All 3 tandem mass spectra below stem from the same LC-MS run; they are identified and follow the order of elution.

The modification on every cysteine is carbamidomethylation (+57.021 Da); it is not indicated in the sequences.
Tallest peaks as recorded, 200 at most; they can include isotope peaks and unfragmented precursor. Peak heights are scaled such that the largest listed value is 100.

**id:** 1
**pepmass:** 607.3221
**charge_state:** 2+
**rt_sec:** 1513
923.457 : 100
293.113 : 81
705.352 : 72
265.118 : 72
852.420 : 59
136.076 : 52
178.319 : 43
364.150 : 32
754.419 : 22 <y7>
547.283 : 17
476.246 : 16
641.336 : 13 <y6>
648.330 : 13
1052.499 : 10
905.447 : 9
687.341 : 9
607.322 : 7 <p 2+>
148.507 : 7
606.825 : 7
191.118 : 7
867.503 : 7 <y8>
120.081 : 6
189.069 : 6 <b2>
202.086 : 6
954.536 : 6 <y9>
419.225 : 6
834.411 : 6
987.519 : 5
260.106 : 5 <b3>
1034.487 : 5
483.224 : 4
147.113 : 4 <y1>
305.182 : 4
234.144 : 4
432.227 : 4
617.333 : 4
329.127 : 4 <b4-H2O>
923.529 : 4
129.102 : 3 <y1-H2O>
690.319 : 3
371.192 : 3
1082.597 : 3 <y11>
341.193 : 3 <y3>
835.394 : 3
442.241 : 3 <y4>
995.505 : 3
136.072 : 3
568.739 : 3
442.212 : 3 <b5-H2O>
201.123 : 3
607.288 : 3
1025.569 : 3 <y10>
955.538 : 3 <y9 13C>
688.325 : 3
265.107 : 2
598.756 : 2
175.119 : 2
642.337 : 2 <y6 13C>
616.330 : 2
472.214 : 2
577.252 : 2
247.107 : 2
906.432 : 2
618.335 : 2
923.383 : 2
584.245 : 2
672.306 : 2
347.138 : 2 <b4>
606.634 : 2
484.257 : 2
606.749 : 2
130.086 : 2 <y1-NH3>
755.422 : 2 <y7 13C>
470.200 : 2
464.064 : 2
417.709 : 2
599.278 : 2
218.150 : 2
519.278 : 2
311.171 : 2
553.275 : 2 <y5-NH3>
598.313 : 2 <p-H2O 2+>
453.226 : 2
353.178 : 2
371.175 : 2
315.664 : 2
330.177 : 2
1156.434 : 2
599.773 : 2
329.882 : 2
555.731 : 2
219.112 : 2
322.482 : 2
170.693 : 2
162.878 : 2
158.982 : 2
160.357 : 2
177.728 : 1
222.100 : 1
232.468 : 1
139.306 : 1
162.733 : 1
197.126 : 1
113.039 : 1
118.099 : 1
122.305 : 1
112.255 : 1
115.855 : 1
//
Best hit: MGASILAQTHGK (90%)
Intensity explained: 12%
Order not shown by the fragments: A7-Q8, H10-G11
Probable second peptide in the scan: YEAFGTAGNASK/2 at m/z 608.29, with y2 234.144, b2 293.113, y3 305.182, b3 364.150, y4 419.225, y5 476.246, y6 547.283, y7 648.330, y8 705.352, y9 852.420, y10 923.457, y11 1052.499

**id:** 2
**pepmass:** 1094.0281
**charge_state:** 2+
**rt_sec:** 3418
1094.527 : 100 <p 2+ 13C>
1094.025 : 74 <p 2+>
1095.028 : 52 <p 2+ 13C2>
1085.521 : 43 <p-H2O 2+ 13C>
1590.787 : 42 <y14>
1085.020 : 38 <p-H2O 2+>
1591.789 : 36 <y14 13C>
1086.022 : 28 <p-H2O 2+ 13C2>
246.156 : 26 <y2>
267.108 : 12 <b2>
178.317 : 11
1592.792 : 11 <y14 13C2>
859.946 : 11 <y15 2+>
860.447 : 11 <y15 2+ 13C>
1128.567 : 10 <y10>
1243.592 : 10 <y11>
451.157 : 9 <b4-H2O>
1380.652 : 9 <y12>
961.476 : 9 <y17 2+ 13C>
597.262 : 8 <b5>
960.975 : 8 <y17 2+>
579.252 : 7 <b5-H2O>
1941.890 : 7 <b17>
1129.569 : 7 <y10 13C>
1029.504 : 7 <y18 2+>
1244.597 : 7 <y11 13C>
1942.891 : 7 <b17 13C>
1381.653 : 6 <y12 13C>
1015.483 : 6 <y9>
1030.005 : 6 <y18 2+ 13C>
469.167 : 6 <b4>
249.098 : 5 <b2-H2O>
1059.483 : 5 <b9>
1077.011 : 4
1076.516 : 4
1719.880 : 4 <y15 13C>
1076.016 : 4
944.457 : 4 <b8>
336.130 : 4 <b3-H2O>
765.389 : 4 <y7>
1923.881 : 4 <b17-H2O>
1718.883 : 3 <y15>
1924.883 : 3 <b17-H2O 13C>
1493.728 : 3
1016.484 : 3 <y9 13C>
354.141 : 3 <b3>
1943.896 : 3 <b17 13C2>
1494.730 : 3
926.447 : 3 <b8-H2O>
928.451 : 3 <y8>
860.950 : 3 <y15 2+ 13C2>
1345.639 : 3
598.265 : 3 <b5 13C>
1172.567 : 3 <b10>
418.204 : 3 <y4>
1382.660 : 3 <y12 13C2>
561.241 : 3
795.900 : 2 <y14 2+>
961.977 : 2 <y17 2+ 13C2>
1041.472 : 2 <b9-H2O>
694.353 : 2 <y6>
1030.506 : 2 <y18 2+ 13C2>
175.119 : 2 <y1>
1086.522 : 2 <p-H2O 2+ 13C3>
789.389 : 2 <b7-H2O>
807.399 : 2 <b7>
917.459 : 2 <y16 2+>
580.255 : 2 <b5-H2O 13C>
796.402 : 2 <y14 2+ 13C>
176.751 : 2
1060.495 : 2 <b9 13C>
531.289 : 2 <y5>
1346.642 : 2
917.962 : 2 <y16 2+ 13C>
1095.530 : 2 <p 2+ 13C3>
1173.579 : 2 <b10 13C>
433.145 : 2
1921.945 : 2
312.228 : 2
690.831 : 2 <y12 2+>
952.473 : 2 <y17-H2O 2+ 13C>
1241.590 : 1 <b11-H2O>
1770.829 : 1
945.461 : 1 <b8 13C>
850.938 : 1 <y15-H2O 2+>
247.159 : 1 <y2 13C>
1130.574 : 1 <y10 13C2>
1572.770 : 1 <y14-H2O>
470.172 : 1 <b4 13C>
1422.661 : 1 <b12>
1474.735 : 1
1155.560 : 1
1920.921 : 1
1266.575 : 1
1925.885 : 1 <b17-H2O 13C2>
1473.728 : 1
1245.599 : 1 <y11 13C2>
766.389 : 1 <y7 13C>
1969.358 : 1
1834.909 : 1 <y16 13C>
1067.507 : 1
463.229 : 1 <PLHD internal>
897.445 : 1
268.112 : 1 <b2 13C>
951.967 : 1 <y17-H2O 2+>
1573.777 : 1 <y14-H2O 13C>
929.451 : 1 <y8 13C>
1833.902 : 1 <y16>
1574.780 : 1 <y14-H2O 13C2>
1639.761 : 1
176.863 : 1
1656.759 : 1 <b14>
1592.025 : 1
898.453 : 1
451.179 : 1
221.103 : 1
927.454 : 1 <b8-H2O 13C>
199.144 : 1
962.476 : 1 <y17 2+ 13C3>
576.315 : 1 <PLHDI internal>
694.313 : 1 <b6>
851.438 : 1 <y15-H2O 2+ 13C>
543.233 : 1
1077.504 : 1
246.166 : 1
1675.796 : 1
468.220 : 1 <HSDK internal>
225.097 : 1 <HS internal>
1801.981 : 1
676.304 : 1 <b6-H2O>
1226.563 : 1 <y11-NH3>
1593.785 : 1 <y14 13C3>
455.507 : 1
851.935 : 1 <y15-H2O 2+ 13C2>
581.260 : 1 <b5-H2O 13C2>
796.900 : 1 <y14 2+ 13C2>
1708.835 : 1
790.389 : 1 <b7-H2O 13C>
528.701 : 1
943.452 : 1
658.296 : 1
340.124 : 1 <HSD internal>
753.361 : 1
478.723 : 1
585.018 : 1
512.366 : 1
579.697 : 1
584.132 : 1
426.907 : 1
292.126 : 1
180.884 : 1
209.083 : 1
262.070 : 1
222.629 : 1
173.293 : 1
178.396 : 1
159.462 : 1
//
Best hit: EHSDKPLHDISYAYLGDAR (99%)
Intensity explained: 91%
Order not shown by the fragments: G16-D17

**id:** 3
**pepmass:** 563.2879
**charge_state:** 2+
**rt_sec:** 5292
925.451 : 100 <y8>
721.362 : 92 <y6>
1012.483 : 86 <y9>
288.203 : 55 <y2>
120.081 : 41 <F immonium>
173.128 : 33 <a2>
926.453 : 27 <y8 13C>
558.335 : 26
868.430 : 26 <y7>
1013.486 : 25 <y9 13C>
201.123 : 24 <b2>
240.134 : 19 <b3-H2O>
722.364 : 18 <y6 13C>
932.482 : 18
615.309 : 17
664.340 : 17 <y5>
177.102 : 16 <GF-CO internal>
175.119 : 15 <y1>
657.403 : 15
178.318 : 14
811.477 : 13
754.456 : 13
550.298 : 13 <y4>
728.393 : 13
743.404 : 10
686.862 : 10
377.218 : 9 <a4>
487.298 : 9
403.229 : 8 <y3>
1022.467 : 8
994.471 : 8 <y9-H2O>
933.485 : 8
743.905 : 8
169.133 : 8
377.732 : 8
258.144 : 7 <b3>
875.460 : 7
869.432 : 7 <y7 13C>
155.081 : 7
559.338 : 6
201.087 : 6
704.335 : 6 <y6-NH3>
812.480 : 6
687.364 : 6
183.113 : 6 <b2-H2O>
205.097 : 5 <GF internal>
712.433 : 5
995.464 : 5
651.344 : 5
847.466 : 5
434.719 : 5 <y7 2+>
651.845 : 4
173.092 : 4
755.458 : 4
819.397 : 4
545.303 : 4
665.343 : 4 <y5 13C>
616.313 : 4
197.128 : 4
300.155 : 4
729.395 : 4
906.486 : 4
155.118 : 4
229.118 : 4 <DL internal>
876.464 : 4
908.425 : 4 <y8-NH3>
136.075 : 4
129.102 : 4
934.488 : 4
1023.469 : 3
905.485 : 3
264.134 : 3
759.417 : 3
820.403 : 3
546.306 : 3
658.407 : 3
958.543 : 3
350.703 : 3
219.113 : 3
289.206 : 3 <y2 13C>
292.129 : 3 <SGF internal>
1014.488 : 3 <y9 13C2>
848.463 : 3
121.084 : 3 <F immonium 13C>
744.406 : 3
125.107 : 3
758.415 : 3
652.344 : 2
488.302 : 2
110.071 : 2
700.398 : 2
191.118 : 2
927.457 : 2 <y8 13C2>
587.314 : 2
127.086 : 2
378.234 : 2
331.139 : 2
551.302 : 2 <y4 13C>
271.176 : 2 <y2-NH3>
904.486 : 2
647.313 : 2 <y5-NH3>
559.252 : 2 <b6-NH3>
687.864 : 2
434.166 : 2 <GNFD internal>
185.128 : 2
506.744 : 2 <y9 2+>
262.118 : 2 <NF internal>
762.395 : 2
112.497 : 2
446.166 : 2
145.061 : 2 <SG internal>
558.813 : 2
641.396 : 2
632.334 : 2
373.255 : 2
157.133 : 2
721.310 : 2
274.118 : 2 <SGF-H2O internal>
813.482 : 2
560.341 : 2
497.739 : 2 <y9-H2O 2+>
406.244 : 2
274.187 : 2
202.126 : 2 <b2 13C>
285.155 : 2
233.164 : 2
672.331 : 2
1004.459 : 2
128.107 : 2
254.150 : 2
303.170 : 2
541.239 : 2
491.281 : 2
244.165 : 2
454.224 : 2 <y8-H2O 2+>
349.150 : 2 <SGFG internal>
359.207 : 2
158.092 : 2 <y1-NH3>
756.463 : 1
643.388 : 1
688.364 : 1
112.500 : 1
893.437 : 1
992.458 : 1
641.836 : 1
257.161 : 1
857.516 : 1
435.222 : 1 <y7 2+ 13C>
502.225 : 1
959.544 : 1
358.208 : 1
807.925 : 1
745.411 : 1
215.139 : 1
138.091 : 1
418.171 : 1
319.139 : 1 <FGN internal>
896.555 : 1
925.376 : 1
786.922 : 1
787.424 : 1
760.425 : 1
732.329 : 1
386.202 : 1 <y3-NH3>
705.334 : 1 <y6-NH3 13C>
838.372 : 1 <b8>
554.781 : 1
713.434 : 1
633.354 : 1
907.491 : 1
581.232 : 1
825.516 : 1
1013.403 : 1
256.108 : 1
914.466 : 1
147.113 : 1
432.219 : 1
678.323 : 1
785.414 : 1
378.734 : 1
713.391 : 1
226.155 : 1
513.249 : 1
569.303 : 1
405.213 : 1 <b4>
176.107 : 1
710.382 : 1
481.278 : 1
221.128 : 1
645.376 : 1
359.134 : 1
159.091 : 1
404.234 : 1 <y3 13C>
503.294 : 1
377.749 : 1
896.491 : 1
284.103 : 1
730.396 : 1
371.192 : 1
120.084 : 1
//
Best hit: LSGFGNFDLR (99%)
Intensity explained: 60%
Order not shown by the fragments: none
Probable second peptide in the scan: ISREEIFGPVANVVR/3 at m/z 562.65, with y2 274.187, y3 373.255, y4 487.298, y5 558.335, b5 615.309, y6 657.403, b6 728.393, y7 754.456, y8 811.477, b7 875.460, b8 932.482, y9 958.543

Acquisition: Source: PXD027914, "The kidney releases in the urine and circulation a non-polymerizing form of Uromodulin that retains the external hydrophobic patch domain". Sample conditions: organism: Homo sapiens; method: Orbitrap Fusion Lumos, trypsin digest, EThcD. The sample was digested using trypsin. The fragmentation method was HCD.